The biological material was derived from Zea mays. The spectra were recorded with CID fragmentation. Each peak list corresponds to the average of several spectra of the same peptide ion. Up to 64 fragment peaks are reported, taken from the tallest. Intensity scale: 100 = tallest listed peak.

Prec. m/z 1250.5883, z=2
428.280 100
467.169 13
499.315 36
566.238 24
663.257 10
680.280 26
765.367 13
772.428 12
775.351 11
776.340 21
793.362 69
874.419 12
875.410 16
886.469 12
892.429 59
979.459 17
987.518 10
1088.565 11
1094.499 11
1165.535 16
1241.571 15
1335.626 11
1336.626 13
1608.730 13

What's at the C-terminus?
Lysine, written K.

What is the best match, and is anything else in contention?
YTSDVNIVSN[+0.9840]ASC[+57.0215]TTNC[+57.0215]LAPLAK, probability 99%

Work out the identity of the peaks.
y(4) (428.280), b(7) (793.362), b(8) (892.429), y(5) (499.315), b(6) (680.280), b(5) (566.238), b(7)-NH3 (776.340), b(9) (979.459), b(8)-NH3 (875.410), b(11) (1165.535), p-H2O++ (1241.571), b(4) (467.169), y(15) (1608.730), a(7) (765.367), y(12) M+1 (1336.626), b(8)-H2O (874.419), y(7) (772.428), y(8) (886.469), b(10) (1094.499), y(12) (1335.626), b(7)-H2O (775.351), y(10) (1088.565), y(9) (987.518), b(6)-NH3 (663.257)

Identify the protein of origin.
Glyceraldehyde-3-phosphate dehydrogenase 1, cytosolic (GAPC1, P08735), residues 142 to 164 (shared; other genes: 1).

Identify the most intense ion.
mz=428.280; ion=y(4); description=the last 4 residues (PLAK), charge 1+